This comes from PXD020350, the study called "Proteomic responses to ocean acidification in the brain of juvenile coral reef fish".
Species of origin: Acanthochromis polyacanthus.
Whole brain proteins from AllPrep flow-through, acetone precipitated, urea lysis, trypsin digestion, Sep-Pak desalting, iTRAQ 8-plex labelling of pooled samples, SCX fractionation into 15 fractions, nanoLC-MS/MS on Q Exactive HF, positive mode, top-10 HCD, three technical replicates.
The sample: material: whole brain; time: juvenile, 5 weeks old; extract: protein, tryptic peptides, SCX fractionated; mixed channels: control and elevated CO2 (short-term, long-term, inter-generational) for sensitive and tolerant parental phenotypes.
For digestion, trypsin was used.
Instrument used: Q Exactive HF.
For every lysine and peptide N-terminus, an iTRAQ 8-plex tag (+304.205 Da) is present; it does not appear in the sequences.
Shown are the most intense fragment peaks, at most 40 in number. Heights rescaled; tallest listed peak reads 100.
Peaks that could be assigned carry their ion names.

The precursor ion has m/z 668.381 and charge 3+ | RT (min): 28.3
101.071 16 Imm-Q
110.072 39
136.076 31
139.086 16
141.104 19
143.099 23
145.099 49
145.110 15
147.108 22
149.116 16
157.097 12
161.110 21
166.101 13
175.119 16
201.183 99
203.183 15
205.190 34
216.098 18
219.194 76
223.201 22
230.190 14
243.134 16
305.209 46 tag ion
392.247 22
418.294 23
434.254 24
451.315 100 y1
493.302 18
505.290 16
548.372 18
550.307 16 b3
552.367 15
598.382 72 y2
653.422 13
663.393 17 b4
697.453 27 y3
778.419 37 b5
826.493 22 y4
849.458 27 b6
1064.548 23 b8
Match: SGTLDASQLEVFK (firm, 99%)
Mods: only the fixed ones
Molecular formula: C75[13C]14H147N21[15N]2O28
Theoretical neutral mass: 2002.1196 Da
Matched intensity: 35%
Cleavages seen: 9 of 12
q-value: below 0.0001
Precursor neutral mass: 2002.121 Da
Residues whose order the peaks leave open: S1-T3, S7-Q8